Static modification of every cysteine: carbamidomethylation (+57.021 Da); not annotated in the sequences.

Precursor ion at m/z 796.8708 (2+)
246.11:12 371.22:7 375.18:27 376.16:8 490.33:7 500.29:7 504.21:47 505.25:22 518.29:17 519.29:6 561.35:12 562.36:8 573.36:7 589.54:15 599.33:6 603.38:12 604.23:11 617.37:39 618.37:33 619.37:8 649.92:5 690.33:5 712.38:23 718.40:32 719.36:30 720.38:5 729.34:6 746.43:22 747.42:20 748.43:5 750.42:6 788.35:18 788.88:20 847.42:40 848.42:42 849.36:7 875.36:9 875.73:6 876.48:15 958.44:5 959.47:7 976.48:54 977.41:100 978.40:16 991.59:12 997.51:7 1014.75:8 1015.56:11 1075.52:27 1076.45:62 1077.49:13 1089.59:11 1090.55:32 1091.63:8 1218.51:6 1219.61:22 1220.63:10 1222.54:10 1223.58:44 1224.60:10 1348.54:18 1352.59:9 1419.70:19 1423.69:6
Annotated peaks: 246.11 -> y2 +AR; 375.18 -> y3 +E; 504.21 -> y4 +E; 603.38 -> y5 +V; 718.40 -> y6 +D; 847.42 -> y7 +E; 976.48 -> y8 +E; 1075.52 -> y9 +V; 1222.54 -> y10 +F; 371.22 -> b4; 518.29 -> b5 +F; 617.37 -> b6 +V; 746.43 -> b7 +E; 875.36 -> b8 +E; 1089.59 -> b10 +DV; 1218.51 -> b11 +E; 958.44 -> y8-H2O; 959.47 -> y8-NH3; 500.29 -> b5-H2O; 599.33 -> b6-H2O; 729.34 -> b7-NH3; 490.33 -> a5; 376.16 -> y3 iso1; 519.29 -> b5 iso1
Top candidate: GIAEFVEEDVEEAR, 0.99
PTMs: none; Formula: C68H105N17O27; Calculated mass: 1591.7366 Da; Mass error: -6.0 ppm; Share of listed intensity explained: 37%; Bond coverage: 9 of 13; Protein match: methionine synthase (AB1Y20_000608, A0AB34K906); Residues: 762-775; Measured neutral mass: 1591.727 Da

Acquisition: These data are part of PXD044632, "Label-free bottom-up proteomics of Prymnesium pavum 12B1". The sample was sourced from Prymnesium parvum. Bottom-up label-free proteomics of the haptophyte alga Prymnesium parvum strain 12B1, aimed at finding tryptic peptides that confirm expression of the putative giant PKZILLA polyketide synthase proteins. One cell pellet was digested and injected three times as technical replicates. Recorded for this sample: strain: 12B1; material: lyophilized cell pellet; extract: tryptic peptides (urea/SDS lysate). Protease: trypsin. Instrument: Orbitrap Fusion (fragmentation by CID). Low-resolution MS/MS; allow 0.5 m/z on fragment masses.